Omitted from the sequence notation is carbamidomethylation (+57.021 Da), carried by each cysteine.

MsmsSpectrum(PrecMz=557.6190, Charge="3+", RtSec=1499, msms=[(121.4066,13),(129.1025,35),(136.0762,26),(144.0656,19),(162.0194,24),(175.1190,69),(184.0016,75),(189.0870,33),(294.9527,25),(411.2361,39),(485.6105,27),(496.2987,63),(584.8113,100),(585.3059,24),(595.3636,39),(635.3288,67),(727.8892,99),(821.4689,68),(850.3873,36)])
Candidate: DTGKTPVEPEVAIHR, carrying a sodium ion in place of a proton (+21.982 Da) at an undetermined site
Probability correct: 90%
Species: Homo sapiens
Measured neutral mass: 1669.835 Da
Annotated peaks:
175.1190 → y1
189.0870 → a2
411.2361 → y7^2+
496.2987 → y4
584.8113 → y10^2+
595.3636 → y5
635.3288 → y11^2+
727.8892 → y13^2+
821.4689 → y7
850.3873 → b8

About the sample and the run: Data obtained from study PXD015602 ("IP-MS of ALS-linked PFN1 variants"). The sample was sourced from Homo sapiens. Immunoprecipitation-mass spectrometry screen comparing protein interactors of wild-type profilin-1 (PFN1) with ALS-associated PFN1 variants (C71G, M114T, G118V) in human cells. Each variant and wild type, together with a tag-only control, was run in three independent experiments. Conditions of this sample: extract: immunoprecipitation of PFN1; genotype: wild-type PFN1. Proteins were subjected to digestion with trypsin. How were the spectra acquired? On Q Exactive, using HCD.